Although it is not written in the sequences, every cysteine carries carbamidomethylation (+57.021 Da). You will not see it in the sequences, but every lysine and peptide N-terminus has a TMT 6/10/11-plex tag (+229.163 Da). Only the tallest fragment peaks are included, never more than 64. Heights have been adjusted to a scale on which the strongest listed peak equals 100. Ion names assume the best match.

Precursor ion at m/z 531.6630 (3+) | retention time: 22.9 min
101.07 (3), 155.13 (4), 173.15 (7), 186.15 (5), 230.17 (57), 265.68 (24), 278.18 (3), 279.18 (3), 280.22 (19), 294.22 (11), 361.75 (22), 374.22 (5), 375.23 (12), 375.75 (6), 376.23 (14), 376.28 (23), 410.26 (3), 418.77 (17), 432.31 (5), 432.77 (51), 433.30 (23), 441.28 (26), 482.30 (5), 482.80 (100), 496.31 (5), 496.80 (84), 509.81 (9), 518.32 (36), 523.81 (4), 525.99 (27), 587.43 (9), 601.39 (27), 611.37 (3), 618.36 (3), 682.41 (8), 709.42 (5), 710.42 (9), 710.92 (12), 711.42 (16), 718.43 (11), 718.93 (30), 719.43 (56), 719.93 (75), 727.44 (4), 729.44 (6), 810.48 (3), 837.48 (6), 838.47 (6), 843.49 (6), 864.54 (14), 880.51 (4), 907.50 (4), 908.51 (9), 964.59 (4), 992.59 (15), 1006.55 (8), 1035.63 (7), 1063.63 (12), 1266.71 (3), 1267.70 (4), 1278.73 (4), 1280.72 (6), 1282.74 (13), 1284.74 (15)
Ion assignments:
* 376.28 = y1 +K
* 433.30 = y2 +G
* 265.68 = y3²⁺ +P
* 601.39 = y4 +A
* 729.44 = y5 +Q
* 843.49 = y6 +N
* 1006.55 = y7 +Y
* 587.43 = b1 +K
* 294.22 = b1²⁺
* 375.75 = b2²⁺ +Y
* 864.54 = b3 +N
* 432.77 = b3²⁺
* 992.59 = b4 +Q
* 496.80 = b4²⁺
* 1063.63 = b5 +A
* 523.81 = b5-NH3²⁺
* 964.59 = a4
* 1035.63 = a5
* 525.99 = prec-NH3³⁺
* 101.07 = imm Q
* 230.17 = whole tag
Proposed sequence: KYNQAPGK (prob. 0.99)
Mods: only the fixed ones | Molecular formula: C64[13C]12H124N15[15N]3O18 | Calculated monoisotopic mass: 1591.9655 Da | Precursor mass error: +1.1 ppm | Matched intensity: 41% | Precursor neutral mass: 1591.967 Da | Stretches of unproven order: none

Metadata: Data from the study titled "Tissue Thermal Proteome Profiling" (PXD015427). Species of origin: Rattus norvegicus. Proteolysis: trypsin. The fragmentation method was HCD, and the measurements were made on Q Exactive.